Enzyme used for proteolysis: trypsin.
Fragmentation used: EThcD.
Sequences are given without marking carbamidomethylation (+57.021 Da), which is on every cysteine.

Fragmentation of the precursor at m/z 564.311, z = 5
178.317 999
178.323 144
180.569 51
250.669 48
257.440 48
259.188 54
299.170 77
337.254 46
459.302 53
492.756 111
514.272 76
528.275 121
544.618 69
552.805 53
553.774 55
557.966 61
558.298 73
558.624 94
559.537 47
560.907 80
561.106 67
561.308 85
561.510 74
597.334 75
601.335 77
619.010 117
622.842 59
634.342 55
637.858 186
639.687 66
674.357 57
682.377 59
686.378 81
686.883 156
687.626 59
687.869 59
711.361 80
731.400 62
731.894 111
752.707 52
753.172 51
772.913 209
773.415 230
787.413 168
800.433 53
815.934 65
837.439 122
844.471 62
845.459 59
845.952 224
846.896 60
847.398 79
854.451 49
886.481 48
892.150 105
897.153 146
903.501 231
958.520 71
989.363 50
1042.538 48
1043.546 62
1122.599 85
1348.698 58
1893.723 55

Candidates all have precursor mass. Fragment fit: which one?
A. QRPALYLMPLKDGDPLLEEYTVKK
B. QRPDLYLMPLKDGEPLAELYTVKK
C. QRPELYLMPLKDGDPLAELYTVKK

Answer: B, QRPDLYLMPLKDGEPLAELYTVKK. For the b, y, c and z ions, the match counts are 4 for A, 19 for B and 8 for C.

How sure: 99%
What each peak is: 731.894 y13^2, 682.377 y18^3, 897.153 y23^3, 259.188 z2, 459.302 z4, 637.858 z11^2, 844.471 z15^2, 958.520 z17^2, 731.400 z19^3, 886.481 b7, 514.272 c4, 903.501 c7, 622.842 c10^2, 686.883 c11^2, 772.913 c13^2, 837.439 c14^2, 558.624 c14^3, 1042.538 c18^2, 787.413 c20^3, 560.907 parent-17^5, 561.106 parent-17^5 isotope, 561.308 parent-17^5 2nd isotope, 561.510 parent-17^5 3rd isotope, 773.415 c13^2 isotope